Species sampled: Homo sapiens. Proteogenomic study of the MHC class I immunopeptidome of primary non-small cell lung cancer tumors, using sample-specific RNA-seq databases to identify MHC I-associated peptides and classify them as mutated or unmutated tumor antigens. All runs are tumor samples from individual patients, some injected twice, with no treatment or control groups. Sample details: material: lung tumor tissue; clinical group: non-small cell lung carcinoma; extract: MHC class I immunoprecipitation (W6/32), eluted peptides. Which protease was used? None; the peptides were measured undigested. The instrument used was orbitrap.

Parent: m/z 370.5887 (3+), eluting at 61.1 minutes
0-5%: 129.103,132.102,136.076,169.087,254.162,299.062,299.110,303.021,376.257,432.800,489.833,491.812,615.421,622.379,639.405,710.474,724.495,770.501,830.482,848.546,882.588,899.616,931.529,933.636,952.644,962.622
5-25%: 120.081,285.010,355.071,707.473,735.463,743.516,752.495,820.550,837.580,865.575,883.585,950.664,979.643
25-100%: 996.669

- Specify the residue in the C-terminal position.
  L/I = leucine or isoleucine.

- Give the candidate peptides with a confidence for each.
  1. LPRKTRIIL, 99%

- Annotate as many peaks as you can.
  m/z 132.102: y1
m/z 254.162: internal PR
m/z 489.833: b8^2
m/z 615.421: y5
m/z 639.405: internal PRKTR
m/z 724.495: a6
m/z 735.463: b6-NH3
m/z 743.516: y6
m/z 752.495: b6
m/z 837.580: a7
m/z 848.546: b7-NH3
m/z 865.575: b7
m/z 882.588: y7-NH3
m/z 899.616: y7
m/z 979.643: y8-NH3
m/z 996.669: y8

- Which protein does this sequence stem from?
  Protein MENT (MENT, Q9BUN1), residues 56 to 64.

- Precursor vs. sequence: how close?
  -0.2 ppm, based on a calculated m/z of 370.5888.

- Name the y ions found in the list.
  y1, y5, y6, y7 and y8.